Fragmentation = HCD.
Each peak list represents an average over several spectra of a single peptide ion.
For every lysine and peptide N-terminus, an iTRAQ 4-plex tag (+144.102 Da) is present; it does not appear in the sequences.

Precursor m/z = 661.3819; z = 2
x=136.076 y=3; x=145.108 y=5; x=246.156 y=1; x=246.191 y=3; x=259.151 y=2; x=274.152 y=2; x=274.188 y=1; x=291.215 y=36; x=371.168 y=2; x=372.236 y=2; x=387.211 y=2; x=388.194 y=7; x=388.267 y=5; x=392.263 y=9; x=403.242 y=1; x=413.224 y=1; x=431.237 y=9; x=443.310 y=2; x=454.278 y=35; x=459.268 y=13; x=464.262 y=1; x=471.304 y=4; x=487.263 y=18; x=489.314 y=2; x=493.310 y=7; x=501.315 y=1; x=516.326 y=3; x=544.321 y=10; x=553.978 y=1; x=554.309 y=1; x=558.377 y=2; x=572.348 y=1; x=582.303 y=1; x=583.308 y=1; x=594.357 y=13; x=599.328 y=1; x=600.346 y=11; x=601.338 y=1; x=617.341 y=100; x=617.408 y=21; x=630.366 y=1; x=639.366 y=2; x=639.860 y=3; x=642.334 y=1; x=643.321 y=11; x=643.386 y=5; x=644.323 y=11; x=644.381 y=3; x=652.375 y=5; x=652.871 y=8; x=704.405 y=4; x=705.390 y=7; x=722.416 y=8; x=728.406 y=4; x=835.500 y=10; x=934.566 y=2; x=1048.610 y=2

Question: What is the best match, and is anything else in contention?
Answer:
1. ENVIQTTTK (high, 99%)

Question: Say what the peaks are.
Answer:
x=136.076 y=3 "unassigned"; x=145.108 y=5 "tag ion"; x=246.156 y=1 "a1"; x=246.191 y=3 "unassigned"; x=259.151 y=2 "unassigned"; x=274.152 y=2 "b1"; x=274.188 y=1 "y1-NH3"; x=291.215 y=36 "y1"; x=371.168 y=2 "b2-NH3"; x=372.236 y=2 "unassigned"; x=387.211 y=2 "unassigned"; x=388.194 y=7 "b2"; x=388.267 y=5 "unassigned"; x=392.263 y=9 "y2"; x=403.242 y=1 "unassigned"; x=413.224 y=1 "unassigned"; x=431.237 y=9 "unassigned"; x=443.310 y=2 "unassigned"; x=454.278 y=35 "unassigned"; x=459.268 y=13 "a3"; x=464.262 y=1 "unassigned"; x=471.304 y=4 "unassigned"; x=487.263 y=18 "b3"; x=489.314 y=2 "unassigned"; x=493.310 y=7 "y3"; x=501.315 y=1 "unassigned"; x=516.326 y=3 "unassigned"; x=544.321 y=10 "unassigned"; x=553.978 y=1 "unassigned"; x=554.309 y=1 "unassigned"; x=558.377 y=2 "unassigned"; x=572.348 y=1 "a4"; x=582.303 y=1 "unassigned"; x=583.308 y=1 "unassigned"; x=594.357 y=13 "y4"; x=599.328 y=1 "unassigned"; x=600.346 y=11 "b4"; x=601.338 y=1 "unassigned"; x=617.341 y=100 "unassigned"; x=617.408 y=21 "unassigned"; x=630.366 y=1 "unassigned"; x=639.366 y=2 "unassigned"; x=639.860 y=3 "unassigned"; x=642.334 y=1 "unassigned"; x=643.321 y=11 "unassigned"; x=643.386 y=5 "unassigned"; x=644.323 y=11 "unassigned"; x=644.381 y=3 "unassigned"; x=652.375 y=5 "precursor-H2O++"; x=652.871 y=8 "precursor-NH3++"; x=704.405 y=4 "y5-H2O"; x=705.390 y=7 "y5-NH3"; x=722.416 y=8 "y5"; x=728.406 y=4 "b5"; x=835.500 y=10 "y6"; x=934.566 y=2 "y7"; x=1048.610 y=2 "y8"

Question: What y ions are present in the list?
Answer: y1, y2, y3, y4, y5, y6, y7 and y8.